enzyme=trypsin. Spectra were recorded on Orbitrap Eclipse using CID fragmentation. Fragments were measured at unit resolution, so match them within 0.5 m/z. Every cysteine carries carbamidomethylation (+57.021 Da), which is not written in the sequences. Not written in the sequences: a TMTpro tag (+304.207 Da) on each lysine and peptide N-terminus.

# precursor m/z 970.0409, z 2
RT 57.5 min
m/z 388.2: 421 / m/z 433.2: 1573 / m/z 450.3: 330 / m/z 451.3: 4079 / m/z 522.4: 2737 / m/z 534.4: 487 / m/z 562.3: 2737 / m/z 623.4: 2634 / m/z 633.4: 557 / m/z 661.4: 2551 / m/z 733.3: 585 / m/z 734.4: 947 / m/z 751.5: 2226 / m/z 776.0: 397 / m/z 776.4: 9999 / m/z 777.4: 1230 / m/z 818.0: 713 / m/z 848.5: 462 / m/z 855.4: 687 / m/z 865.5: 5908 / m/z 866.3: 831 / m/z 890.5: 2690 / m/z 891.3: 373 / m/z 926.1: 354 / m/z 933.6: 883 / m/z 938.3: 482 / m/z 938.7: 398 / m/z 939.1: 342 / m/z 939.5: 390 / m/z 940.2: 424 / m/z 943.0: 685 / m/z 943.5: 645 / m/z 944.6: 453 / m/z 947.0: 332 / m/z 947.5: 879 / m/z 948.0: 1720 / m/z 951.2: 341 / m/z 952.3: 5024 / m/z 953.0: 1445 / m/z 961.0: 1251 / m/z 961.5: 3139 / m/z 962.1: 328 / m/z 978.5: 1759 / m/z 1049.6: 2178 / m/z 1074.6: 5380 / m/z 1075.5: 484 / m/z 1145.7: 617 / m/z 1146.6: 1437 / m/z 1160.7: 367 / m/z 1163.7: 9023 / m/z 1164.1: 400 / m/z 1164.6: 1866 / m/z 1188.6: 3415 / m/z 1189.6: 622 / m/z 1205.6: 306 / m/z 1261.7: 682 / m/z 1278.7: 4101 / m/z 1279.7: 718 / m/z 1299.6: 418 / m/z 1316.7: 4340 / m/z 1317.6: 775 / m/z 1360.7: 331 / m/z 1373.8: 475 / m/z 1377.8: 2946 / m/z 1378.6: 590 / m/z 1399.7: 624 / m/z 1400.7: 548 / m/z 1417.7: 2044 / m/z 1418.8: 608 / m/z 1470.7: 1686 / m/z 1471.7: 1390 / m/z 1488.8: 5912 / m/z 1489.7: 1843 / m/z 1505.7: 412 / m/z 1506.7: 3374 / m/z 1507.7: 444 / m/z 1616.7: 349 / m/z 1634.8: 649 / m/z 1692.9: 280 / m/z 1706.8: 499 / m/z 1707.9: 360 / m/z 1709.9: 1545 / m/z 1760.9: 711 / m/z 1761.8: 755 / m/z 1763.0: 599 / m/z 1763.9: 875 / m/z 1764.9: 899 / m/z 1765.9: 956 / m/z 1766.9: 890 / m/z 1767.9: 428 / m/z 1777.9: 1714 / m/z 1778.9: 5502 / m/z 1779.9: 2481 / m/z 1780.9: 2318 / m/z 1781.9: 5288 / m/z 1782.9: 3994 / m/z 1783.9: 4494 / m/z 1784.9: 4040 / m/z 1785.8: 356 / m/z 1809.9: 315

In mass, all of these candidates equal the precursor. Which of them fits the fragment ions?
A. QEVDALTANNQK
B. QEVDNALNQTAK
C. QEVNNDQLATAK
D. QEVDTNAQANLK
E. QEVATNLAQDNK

Option B, QEVDNALNQTAK.

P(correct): 99%
Interpreted peaks: b4 = 776.4, y8 = 1163.7, b11 = 1488.8, y5 = 865.5, b7 = 1074.6, b9 = 1316.7, y9 = 1278.7, y1 = 451.3, b8 = 1188.6, y11 = 1506.7, y10 = 1377.8, y2 = 522.4, b2 = 562.3, b5 = 890.5, y3 = 623.4, b3 = 661.4, y4 = 751.5, y7 = 1049.6, b10 = 1417.7, b11 M+1 = 1489.7, y6 = 978.5, b11-18 = 1470.7, b1 = 433.2, y8-17 = 1146.6, precursor-18^2 = 961.0, b4 M+1 = 777.4, y4-17 = 734.4, b9 M+1 = 1317.6, y9 M+1 = 1279.7, y9-17 = 1261.7, b6-18 = 943.5, b10-18 = 1399.7, b8 M+1 = 1189.6, y8-18 = 1145.7, b10 M+1 = 1418.8, a3 = 633.4, a2 = 534.4, b7 M+1 = 1075.5, y5-17 = 848.5, b6-18 M+1 = 944.6, y11 M+1 = 1507.7, b9-17 = 1299.6, a8 = 1160.7, y10-17 = 1360.7